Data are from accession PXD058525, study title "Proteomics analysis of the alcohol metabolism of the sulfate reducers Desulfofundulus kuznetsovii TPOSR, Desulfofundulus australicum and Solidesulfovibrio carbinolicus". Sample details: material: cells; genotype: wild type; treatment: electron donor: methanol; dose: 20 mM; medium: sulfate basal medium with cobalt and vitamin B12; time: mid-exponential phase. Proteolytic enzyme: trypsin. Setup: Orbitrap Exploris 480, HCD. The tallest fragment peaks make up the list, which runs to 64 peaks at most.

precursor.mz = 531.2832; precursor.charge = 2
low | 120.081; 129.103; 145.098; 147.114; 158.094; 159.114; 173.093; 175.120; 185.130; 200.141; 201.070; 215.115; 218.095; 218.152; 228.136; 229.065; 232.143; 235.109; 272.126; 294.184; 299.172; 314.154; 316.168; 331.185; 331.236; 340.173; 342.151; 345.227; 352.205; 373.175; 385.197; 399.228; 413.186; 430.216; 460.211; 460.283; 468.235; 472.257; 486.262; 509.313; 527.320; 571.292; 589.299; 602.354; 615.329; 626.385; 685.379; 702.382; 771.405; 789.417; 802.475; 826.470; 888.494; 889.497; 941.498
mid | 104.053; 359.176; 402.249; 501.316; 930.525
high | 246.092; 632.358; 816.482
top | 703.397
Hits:
1) MNIAMVGLGR (90%)
Modified residues: none | Formula: C44H80N14O12S2 | Calculated monoisotopic mass: 1060.5522 Da | Mass error: -0.3 ppm | Bonds covered: 9 of 9 | Source protein: 6-phosphogluconate dehydrogenase (Decarboxylating) (gnd, A0A4P6HNX9) | Observed mass: 1060.552 Da
Peaks accounted for:
  104.053 Imm-M
  158.094 y1-NH3
  175.120 y1
  185.130 internal IA
  200.141 internal NI-CO
  215.115 y2-NH3
  218.095 a2
  228.136 internal NI
  229.065 b2-NH3
  232.143 y2
  246.092 b2
  299.172 internal NIA
  331.185 a3
  342.151 b3-NH3
  345.227 y3
  352.205 y7²⁺
  359.176 b3
  402.249 y4
  413.186 b4-NH3
  430.216 b4
  501.316 y5
  615.329 y6-NH3
  632.358 y6
  703.397 y7
  816.482 y8
  930.525 y9
Likely co-fragmented peptide: DFKPTLSVTAAELAK (3+, m/z 530.97): y1 147.114, y2 218.152, y3 331.236, y4 460.283, b5 589.299, y6 602.354, b6 702.382, b7 789.417, y8 802.475, b8 888.494